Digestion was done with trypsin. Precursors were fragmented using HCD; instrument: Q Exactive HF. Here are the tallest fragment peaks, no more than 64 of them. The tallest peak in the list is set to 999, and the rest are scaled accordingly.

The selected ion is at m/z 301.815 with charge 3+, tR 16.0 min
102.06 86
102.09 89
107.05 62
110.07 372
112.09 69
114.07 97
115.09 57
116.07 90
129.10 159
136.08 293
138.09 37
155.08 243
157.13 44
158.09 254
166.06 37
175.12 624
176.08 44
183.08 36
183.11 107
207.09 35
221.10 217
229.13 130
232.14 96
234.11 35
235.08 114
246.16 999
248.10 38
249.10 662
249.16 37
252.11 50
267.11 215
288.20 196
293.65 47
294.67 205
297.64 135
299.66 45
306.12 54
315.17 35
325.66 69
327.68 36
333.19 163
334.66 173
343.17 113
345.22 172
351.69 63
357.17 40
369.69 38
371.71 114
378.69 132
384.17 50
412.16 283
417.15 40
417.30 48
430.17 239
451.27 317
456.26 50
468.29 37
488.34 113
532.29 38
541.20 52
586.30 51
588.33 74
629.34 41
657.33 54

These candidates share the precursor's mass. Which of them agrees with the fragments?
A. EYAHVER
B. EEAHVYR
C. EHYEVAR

Which one? C, EHYEVAR. Per candidate, the matched b and y ions number 1 for A, 1 for B and 5 for C.

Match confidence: 99%
Marked peaks: 102.06 a1, 110.07 imm. H, 112.09 imm. R-NH3, 136.08 imm. Y, 158.09 y1-NH3, 175.12 y1, 229.13 y2-NH3, 246.16 y2, 249.10 b2-H2O, 267.11 b2, 345.22 y3, 378.69 y6-H2O^2, 412.16 b3-H2O, 430.17 b3, 456.26 y4-H2O, 541.20 b4-H2O